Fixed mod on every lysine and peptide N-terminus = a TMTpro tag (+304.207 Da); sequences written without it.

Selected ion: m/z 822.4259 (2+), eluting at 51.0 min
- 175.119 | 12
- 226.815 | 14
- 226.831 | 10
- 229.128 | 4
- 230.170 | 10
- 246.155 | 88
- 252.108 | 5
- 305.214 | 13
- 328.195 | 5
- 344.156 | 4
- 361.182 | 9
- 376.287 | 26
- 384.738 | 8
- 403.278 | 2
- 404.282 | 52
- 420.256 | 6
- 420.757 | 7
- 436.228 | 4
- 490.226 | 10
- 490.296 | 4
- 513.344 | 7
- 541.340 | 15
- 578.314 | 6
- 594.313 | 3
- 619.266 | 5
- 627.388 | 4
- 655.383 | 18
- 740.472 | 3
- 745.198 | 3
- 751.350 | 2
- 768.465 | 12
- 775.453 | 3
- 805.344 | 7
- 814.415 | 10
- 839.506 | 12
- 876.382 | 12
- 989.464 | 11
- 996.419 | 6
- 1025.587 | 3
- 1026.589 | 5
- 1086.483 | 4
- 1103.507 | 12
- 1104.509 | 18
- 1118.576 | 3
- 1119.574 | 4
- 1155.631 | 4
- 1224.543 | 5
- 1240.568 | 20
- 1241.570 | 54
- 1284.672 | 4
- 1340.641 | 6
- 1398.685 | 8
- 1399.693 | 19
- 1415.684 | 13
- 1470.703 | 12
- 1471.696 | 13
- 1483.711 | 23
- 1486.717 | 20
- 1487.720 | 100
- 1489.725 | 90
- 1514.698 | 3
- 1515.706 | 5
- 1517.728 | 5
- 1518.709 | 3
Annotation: 175.119 is y1, 229.128 is y2-NH3, 246.155 is y2, 252.108 is internal-HN, 305.214 is tag ion, 344.156 is y3-NH3, 361.182 is y3, 376.287 is a1, 404.282 is b1, 420.256 is b5^2+, 436.228 is internal-HNLA, 490.226 is y4, 513.344 is a2, 541.340 is b2, 619.266 is y5, 627.388 is a3, 655.383 is b3, 740.472 is a4, 768.465 is b4, 805.344 is y6, 839.506 is b5, 876.382 is y7, 989.464 is y8, 1025.587 is b6, 1086.483 is y9-NH3, 1103.507 is y9, 1240.568 is y10, 1398.685 is b9
Leading candidate: VHNLAWEEDAR
Reliability: 0.99
Competing matches: nothing close
Chemical formula: C66[13C]7H111N19[15N]2O22 | Monoisotopic mass: 1642.8388 Da | Share of listed intensity explained: 43% | Bonds covered: 10 of 10 | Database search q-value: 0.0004

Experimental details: For digestion, trypsin was used. Instrument | Orbitrap Fusion Lumos.